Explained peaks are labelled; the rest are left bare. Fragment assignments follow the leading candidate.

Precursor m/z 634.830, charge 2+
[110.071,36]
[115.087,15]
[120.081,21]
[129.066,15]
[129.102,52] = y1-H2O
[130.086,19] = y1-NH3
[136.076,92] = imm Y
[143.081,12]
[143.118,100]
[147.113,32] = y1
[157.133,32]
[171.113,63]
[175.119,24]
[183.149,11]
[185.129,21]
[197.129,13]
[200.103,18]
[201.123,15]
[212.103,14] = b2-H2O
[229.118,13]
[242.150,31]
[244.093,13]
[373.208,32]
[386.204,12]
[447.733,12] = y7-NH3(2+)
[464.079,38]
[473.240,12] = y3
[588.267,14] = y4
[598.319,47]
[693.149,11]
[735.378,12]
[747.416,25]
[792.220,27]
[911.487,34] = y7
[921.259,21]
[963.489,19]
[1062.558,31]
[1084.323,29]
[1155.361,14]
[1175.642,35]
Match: QTQPLIDYYK
Chance of being right: 85%
Molecular formula: C59H89N13O18 | Theoretical neutral mass: 1267.6449 Da | Matched intensity: 26% | Bond coverage: 4 of 9 | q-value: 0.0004 | Observed mass: 1267.645 Da | Residues the ladder does not order: Q1-Q3, P4-I6

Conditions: Proteolysis: trypsin. MS instrument: Orbitrap Exploris 480 | fragmentation: HCD.